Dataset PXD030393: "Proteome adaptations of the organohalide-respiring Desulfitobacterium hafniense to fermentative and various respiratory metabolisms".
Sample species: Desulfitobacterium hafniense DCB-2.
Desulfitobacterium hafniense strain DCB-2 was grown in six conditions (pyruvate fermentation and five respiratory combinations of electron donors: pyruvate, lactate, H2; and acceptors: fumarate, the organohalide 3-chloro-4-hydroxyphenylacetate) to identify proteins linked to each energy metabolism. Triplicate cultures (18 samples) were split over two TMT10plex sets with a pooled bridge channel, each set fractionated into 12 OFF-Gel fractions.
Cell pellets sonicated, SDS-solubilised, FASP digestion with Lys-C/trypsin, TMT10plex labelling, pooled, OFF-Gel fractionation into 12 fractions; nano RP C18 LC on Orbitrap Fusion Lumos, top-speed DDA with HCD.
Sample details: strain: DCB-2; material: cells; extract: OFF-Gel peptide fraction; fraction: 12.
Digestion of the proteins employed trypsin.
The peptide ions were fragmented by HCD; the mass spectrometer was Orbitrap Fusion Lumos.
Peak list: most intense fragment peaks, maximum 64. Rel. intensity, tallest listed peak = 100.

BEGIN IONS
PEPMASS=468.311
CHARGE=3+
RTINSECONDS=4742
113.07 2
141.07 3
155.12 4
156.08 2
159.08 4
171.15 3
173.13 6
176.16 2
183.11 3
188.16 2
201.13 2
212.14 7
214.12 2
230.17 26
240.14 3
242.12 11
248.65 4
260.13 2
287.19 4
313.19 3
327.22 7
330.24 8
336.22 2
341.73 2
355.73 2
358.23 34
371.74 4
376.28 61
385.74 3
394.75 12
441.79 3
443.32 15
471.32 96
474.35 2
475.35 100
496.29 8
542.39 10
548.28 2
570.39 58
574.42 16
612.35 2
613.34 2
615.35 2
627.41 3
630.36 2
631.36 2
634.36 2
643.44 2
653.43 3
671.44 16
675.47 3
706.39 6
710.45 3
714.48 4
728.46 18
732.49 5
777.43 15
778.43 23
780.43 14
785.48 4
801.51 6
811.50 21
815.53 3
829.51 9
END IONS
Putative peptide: (tmt)-GALVTGTVVK(tmt) (very strong, 99%)
Mods: a TMT 6/10/11-plex tag on the N-terminus and a TMT 6/10/11-plex tag on K10 | Intensity explained: 78% | Bonds covered: 9 of 9 | Measured neutral mass: 1401.911 Da | Stretches of unproven order: none
Peaks accounted for: 376.28 [y1+]; 475.35 [y2+]; 574.42 [y3+]; 675.47 [y4+]; 732.49 [y5+]; 287.19 [b1+]; 358.23 [b2+]; 471.32 [b3+]; 570.39 [b4+]; 671.44 [b5+]; 728.46 [b6+]; 829.51 [b7+]; 714.48 [y5-H2O+]; 815.53 [y6-H2O+]; 653.43 [b5-H2O+]; 710.45 [b6-H2O+]; 811.50 [b7-H2O+]; 330.24 [a2+]; 443.32 [a3+]; 542.39 [a4+]; 643.44 [a5+]; 801.51 [a7+]; 141.07 [TG-H2O internal]; 159.08 [TG internal]; 173.13 [VT-CO internal]; 183.11 [VT-H2O internal]; 201.13 [VT internal]; 242.12 [TGT-H2O internal]; 260.13 [TGT internal]; 230.17 [cleaved tag]